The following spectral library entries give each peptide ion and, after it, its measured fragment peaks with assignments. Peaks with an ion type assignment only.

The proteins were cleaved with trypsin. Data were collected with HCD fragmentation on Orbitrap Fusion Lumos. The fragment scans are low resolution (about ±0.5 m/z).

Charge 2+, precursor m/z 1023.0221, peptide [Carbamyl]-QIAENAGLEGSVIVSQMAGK
172.00 76 b1
204.15 16 y2
268.13 13 b2-17
275.13 22 y3
285.19 91 b2
339.20 17 b3-17
356.23 76 b3
357.17 19 b3 13C
406.25 30 y4
468.26 15 b4-17
485.25 41 b4
486.23 15 b4 13C
517.28 11 y5-17
534.34 19 y5
539.28 15 y11^2
599.33 14 b5
621.35 100 y6
622.27 33 y6 13C
652.40 10 b6-18
653.30 36 b6-17
654.26 11 b6-17 13C
670.41 94 b6
671.33 36 b6 13C
710.34 19 b7-17
711.36 12 b7-17 13C
720.41 62 y7
721.36 22 y7 13C
727.37 40 b7
728.40 20 b7 13C
833.53 57 y8
834.50 17 y8 13C
840.45 15 b8
932.54 16 y9
933.59 10 y9 13C
1019.62 17 y10
1076.61 82 y11
1077.62 46 y11 13C
1187.66 12 y12-18
1205.64 70 y12
1206.63 43 y12 13C
1318.78 21 y13
1319.77 17 y13 13C
1375.80 80 y14
1376.76 74 y14 13C
1446.84 28 y15
1447.80 24 y15 13C
1560.87 31 y16
1561.88 29 y16 13C
1689.91 15 y17
1690.92 19 y17 13C
Confidence: 90%